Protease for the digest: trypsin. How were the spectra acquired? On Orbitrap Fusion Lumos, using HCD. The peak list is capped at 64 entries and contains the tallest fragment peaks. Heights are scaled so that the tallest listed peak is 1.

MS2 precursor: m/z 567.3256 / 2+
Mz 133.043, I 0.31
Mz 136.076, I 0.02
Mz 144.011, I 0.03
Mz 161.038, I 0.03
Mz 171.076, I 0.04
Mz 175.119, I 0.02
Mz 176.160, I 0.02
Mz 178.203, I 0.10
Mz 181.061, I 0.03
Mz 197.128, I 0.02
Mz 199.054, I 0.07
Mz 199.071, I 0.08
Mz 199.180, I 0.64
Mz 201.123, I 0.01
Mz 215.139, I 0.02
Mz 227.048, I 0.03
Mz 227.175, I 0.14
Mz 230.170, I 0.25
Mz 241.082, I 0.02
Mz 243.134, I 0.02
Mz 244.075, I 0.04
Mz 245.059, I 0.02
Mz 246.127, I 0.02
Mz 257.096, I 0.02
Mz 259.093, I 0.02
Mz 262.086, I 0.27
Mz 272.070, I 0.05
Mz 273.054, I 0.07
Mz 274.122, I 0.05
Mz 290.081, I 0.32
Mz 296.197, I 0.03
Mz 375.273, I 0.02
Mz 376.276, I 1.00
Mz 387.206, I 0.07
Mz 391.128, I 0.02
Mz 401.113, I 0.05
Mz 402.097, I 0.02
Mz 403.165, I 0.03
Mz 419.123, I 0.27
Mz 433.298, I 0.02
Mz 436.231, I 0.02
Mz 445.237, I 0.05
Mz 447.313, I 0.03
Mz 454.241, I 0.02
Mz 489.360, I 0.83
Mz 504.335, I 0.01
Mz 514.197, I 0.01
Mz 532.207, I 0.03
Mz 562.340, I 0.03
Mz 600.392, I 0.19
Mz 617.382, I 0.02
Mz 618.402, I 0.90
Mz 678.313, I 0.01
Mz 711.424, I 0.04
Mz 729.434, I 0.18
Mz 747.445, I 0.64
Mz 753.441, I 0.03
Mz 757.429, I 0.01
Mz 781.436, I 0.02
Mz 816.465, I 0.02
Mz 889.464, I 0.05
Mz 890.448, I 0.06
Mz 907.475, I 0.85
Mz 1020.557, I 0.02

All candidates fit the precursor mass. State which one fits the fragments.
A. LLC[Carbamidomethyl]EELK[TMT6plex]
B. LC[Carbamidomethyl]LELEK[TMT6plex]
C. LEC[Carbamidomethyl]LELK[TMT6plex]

It's A: LLC[Carbamidomethyl]EELK[TMT6plex].

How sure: high, 95%
Peak annotations:
Imm-C(cam) 133.043
a2+ 199.180
int. EL-CO 215.139
b2+ 227.175
whole tag 230.170
int. EE-H2O 241.082
int. EL 243.134
int. LC[Carbamidomethyl]-CO 246.127
int. EE 259.093
int. C[Carbamidomethyl]E-CO 262.086
int. C[Carbamidomethyl]E-H2O 272.070
int. LC[Carbamidomethyl] 274.122
int. C[Carbamidomethyl]E 290.081
y1+ 376.276
b3+ 387.206
int. C[Carbamidomethyl]EE-H2O 401.113
int. LC[Carbamidomethyl]E 403.165
int. C[Carbamidomethyl]EE 419.123
y5-H2O++ 445.237
y5++ 454.241
y2+ 489.360
int. LC[Carbamidomethyl]EE 532.207
y3-H2O+ 600.392
y3+ 618.402
y4-H2O+ 729.434
y4+ 747.445
y5-H2O+ 889.464
y5-NH3+ 890.448
y5+ 907.475
y6+ 1020.557